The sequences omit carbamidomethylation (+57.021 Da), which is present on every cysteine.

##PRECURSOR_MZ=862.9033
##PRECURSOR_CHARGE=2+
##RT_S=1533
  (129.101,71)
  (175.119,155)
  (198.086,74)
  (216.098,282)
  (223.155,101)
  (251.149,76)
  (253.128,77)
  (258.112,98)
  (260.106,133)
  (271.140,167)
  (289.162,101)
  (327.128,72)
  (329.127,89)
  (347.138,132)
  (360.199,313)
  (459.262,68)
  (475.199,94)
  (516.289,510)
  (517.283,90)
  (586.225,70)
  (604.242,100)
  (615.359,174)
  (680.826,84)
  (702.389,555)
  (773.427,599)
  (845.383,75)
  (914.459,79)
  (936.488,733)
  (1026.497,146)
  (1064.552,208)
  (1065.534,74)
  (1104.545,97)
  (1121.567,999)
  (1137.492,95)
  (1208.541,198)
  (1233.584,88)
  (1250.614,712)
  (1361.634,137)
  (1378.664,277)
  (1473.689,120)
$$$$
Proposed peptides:
1) AGSMQEGQYASVGVANR | 99%
Modifications: none
Chemical formula: C70H113N23O26S
Monoisotopic mass: 1723.7948 Da
Precursor mass error: -1.6 ppm
Share of listed intensity explained: 80%
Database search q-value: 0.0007
Ion assignments:
| m/z | ion |
|---|---|
| 175.12 | y1 |
| 198.09 | b3-H2O |
| 216.10 | b3 |
| 260.11 | MQ internal |
| 289.16 | y2 |
| 329.13 | b4-H2O |
| 347.14 | b4 |
| 360.20 | y3 |
| 459.26 | y4 |
| 475.20 | b5 |
| 516.29 | y5 |
| 586.23 | b6-H2O |
| 604.24 | b6 |
| 615.36 | y6 |
| 702.39 | y7 |
| 773.43 | y8 |
| 936.49 | y9 |
| 1064.55 | y10 |
| 1104.55 | y11-NH3 |
| 1121.57 | y11 |
| 1233.58 | y12-NH3 |
| 1250.61 | y12 |
| 1361.63 | y13-NH3 |
| 1378.66 | y13 |

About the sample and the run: Protein digestion was performed with trypsin. Instrument: Q Exactive HF, HCD.